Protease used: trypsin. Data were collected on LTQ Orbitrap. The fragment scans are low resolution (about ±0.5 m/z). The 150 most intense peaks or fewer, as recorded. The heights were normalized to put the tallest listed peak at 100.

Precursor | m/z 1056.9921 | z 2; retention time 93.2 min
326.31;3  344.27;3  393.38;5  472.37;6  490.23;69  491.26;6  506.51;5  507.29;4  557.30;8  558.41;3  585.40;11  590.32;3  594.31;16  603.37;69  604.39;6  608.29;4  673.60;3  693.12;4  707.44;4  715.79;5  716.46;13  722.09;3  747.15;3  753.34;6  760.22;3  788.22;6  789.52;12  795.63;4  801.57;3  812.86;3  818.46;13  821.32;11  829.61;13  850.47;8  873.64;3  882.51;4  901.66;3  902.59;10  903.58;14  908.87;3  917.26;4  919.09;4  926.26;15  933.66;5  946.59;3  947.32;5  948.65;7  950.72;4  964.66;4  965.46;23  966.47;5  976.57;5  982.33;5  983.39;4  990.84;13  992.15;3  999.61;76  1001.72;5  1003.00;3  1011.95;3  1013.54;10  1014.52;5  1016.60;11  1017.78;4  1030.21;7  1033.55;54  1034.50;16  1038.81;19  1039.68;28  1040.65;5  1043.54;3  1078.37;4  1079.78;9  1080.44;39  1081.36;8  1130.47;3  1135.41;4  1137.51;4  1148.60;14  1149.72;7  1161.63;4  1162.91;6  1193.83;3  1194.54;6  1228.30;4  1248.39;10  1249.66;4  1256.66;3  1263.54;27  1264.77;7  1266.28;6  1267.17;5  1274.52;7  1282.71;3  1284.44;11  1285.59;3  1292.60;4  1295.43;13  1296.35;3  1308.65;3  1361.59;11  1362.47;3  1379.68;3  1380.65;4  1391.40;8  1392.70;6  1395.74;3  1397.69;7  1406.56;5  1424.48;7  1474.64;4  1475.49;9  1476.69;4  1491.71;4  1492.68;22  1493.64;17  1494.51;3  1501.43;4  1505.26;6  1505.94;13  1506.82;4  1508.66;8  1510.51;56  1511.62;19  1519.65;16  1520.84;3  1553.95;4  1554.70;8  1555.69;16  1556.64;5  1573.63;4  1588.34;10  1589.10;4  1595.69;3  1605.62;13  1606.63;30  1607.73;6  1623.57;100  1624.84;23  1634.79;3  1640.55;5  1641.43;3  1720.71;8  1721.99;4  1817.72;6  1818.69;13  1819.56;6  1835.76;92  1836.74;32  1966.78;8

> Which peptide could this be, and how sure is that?
DFSEENKDDGFLILPDMK
Match probability: 99%

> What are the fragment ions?
* 1623.57 = b14
* 1835.76 = b16
* 999.61 = y17++
* 603.37 = y5
* 490.23 = y4
* 1510.51 = b13
* 1033.55 = y9
* 1080.44 = b9
* 1836.74 = b16 13C
* 1606.63 = b14-NH3
* 1263.54 = y11
* 965.46 = b8
* 1492.68 = b13-H2O
* 1511.62 = b13 13C
* 1034.50 = y9 13C
* 926.26 = y16++
* 1148.60 = y10
* 1605.62 = b14-H2O
* 829.61 = y7
* 716.46 = y6
* 1818.69 = b16-NH3
* 1505.94 = y13
* 585.40 = y5-H2O
* 1016.60 = y9-NH3
* 1284.44 = b11
* 1081.36 = b9 13C
* 1720.71 = b15
* 850.47 = b7
* 1966.78 = b17
* 1397.69 = b12
* 1149.72 = y10 13C
* 1607.73 = b14-NH3 13C
* 1817.72 = b16-H2O
* 491.26 = y4 13C
* 1819.56 = b16-NH3 13C
* 604.39 = y5 13C
* 966.47 = b8 13C
* 947.32 = b8-H2O
* 976.57 = y8
* 1017.78 = y9-NH3 13C
* 1506.82 = y13 13C
* 1137.51 = b10
* 608.29 = b5
* 1379.68 = b12-H2O
* 1634.79 = y14
* 1285.59 = b11 13C
* 590.32 = b5-H2O